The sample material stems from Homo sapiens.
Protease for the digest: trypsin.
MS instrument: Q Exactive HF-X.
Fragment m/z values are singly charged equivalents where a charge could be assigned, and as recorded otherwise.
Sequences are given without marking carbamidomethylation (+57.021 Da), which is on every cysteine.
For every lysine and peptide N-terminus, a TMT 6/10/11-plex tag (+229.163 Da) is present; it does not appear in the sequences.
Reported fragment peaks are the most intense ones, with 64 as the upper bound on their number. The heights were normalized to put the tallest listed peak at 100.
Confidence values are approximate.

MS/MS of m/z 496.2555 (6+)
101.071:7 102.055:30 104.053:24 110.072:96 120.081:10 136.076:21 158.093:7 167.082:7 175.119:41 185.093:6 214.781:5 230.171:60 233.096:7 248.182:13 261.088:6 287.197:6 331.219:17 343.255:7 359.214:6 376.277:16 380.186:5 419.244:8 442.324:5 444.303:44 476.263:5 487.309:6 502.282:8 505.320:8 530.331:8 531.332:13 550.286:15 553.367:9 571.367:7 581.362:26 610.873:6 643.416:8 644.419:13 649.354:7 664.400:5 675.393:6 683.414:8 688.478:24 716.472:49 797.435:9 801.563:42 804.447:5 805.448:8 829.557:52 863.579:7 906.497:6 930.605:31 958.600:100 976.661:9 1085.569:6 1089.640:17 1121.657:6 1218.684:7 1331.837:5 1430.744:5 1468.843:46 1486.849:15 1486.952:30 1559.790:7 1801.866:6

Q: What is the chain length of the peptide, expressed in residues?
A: Residue count: 20.

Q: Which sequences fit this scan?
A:
* EKLEMEM[Oxidation]EAARHEHQVMLMR (confidence 0.98)

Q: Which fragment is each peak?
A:
| m/z | ion |
|---|---|
| 958.600 | b4 |
| 110.072 | immonium H |
| 230.171 | intact tag |
| 829.557 | b3 |
| 716.472 | b2 |
| 801.563 | a3 |
| 175.119 | y1 |
| 930.605 | a4 |
| 102.055 | immonium E |
| 688.478 | a2 |
| 104.053 | immonium M |
| 331.219 | a1 |
| 1089.640 | b5 |
| 550.286 | y4 |
| 419.244 | y3 |
| 1218.684 | b6 |
| 158.093 | y1-NH3 |
| 101.071 | immonium Q |
| 649.354 | y5 |
| 359.214 | b1 |

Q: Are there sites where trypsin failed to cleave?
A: The count is 2, after K2 and R11.

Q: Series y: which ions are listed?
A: y1, y3, y4 and y5.

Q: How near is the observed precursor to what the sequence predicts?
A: The deviation from the calculated m/z of 496.2557 is -0.4 ppm.